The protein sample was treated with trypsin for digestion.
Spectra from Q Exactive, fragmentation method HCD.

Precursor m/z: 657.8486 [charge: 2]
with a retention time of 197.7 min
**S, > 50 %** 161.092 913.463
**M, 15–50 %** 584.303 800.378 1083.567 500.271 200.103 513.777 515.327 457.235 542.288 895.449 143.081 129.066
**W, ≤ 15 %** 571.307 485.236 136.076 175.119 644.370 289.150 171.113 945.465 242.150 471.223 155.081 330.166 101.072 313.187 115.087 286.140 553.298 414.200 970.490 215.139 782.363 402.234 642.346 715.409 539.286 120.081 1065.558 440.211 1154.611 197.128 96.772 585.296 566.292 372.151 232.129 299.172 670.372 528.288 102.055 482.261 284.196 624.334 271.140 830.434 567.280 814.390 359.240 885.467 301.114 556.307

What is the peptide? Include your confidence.
LGDQAVSELLGAAA
Posterior probability: 99%

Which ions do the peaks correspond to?
101.072 is imm Q, 102.055 is imm E, 129.066 is int(GA), 143.081 is y2-H2O, 161.092 is y2, 171.113 is b2, 200.103 is int(QA), 232.129 is y3, 242.150 is int(LGA), 271.140 is y4-H2O, 284.196 is int(LLG), 286.140 is b3, 289.150 is y4, 299.172 is int(QAV), 301.114 is int(GDQ), 313.187 is int(LGAA), 330.166 is int(SEL), 372.151 is int(GDQA), 402.234 is y5, 414.200 is b4, 485.236 is b5, 556.307 is a6, 566.292 is b6-H2O, 567.280 is b6-NH3, 584.303 is b6, 782.363 is b8-H2O, 800.378 is b8, 885.467 is a9, 895.449 is b9-H2O, 913.463 is b9, 1065.558 is b11-H2O, 1083.567 is b11, 1154.611 is b12

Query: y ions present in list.
y2, y3, y4 and y5.

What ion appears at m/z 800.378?
m/z 800.378 is due to b8, that is, the first 8 residues (LGDQAVSE), charge 1+.

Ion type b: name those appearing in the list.
b2, b3, b4, b5, b6, b8, b9, b11 and b12.

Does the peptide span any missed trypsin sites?
No missed cleavages.